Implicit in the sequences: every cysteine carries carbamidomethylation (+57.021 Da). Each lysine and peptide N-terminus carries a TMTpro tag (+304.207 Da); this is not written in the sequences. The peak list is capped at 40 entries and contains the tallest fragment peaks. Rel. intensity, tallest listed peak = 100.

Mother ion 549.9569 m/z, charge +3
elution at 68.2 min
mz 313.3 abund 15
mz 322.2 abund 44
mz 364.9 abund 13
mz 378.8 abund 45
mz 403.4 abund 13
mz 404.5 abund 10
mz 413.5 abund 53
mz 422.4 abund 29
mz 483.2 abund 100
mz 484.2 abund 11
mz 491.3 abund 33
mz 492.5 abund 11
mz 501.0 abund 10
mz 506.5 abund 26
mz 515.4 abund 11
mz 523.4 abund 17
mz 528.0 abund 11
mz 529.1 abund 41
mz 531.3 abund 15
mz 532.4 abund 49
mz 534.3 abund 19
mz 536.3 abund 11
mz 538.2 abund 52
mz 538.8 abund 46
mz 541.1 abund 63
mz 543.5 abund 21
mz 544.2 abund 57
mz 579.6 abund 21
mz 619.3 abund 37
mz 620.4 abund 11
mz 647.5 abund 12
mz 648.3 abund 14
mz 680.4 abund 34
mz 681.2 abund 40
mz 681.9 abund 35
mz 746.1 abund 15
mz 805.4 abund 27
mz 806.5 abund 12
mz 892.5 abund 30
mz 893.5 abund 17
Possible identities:
* HSNLSWQSQTR 99%
PTMs: only the fixed ones
Theoretical neutral mass: 1646.8450 Da
Backbone bonds with an ion: 5 of 10
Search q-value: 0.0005
Source protein: Kinase D-interacting substrate of 220 kDa (KIDINS220, Q9ULH0)
Residues: 1345-1355
Taxon: Homo sapiens
Precursor neutral mass: 1646.849 Da
What each peak is:
mz 313.3 abund 15 ?
mz 322.2 abund 44 b(3)^2
mz 364.9 abund 13 ?
mz 378.8 abund 45 b(4)^2
mz 403.4 abund 13 y(6)^2
mz 404.5 abund 10 ?
mz 413.5 abund 53 b(5)-H2O^2
mz 422.4 abund 29 b(5)^2
mz 483.2 abund 100 ?
mz 484.2 abund 11 ?
mz 491.3 abund 33 y(4)
mz 492.5 abund 11 y(4) M+1
mz 501.0 abund 10 ?
mz 506.5 abund 26 b(6)-H2O^2
mz 515.4 abund 11 b(6)^2
mz 523.4 abund 17 ?
mz 528.0 abund 11 ?
mz 529.1 abund 41 ?
mz 531.3 abund 15 ?
mz 532.4 abund 49 ?
mz 534.3 abund 19 ?
mz 536.3 abund 11 ?
mz 538.2 abund 52 ?
mz 538.8 abund 46 ?
mz 541.1 abund 63 ?
mz 543.5 abund 21 ?
mz 544.2 abund 57 parent-H2O^3
mz 579.6 abund 21 b(7)^2
mz 619.3 abund 37 y(5)
mz 620.4 abund 11 y(5) M+1
mz 647.5 abund 12 ?
mz 648.3 abund 14 ?
mz 680.4 abund 34 ?
mz 681.2 abund 40 ?
mz 681.9 abund 35 ?
mz 746.1 abund 15 ?
mz 805.4 abund 27 y(6)
mz 806.5 abund 12 y(6) M+1
mz 892.5 abund 30 y(7)
mz 893.5 abund 17 y(7) M+1

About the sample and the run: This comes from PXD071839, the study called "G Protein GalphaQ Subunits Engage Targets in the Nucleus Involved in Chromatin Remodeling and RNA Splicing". The specimen is from Homo sapiens. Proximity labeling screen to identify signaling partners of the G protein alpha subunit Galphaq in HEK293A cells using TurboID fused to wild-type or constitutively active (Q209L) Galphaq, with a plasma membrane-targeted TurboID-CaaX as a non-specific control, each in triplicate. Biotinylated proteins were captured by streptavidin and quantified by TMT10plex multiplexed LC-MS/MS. Experimental condition: strain: HEK293A; material: cells; extract: streptavidin pulldown of biotinylated proteins; multiplexed conditions: Galphaq(Q209L)-TurboID, Galphaq(wild type)-TurboID, TurboID-CaaX control. The proteins had been digested by trypsin. Run on Orbitrap Fusion, fragmented with CID. Expect fragment mass errors of up to 0.5 m/z.